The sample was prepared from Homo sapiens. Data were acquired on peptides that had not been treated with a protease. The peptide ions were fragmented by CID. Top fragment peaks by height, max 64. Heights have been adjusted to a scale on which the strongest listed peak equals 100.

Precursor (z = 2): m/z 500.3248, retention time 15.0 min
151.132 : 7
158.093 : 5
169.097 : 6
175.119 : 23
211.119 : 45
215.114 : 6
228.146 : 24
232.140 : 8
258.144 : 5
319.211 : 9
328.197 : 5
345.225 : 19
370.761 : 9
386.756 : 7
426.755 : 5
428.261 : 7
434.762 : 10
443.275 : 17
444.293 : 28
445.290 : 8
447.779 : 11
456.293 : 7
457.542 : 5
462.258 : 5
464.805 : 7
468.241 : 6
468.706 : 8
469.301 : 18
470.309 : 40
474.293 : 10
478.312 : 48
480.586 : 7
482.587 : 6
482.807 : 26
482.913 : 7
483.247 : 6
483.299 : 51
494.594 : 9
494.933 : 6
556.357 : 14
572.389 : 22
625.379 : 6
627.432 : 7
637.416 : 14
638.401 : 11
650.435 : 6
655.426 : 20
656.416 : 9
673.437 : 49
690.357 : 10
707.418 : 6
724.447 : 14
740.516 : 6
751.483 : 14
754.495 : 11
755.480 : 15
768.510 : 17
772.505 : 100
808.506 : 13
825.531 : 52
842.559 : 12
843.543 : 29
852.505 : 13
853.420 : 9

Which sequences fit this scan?
ARVTKVLGR (prob. 99%)

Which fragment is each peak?
158.093: y1-NH3, 175.119: y1, 211.119: b2-NH3, 215.114: y2-NH3, 228.146: b2, 232.140: y2, 319.211: b6-H2O²⁺, 328.197: y3-NH3, 345.225: y3, 386.756: y7²⁺, 428.261: b4, 444.293: y4, 456.293: y8-NH3²⁺, 464.805: y8²⁺, 556.357: b5, 572.389: y5, 627.432: a6, 637.416: b6-H2O, 638.401: b6-NH3, 655.426: b6, 673.437: y6, 740.516: a7, 751.483: b7-NH3, 754.495: y7-H2O, 755.480: y7-NH3, 768.510: b7, 772.505: y7, 808.506: b8-NH3, 825.531: b8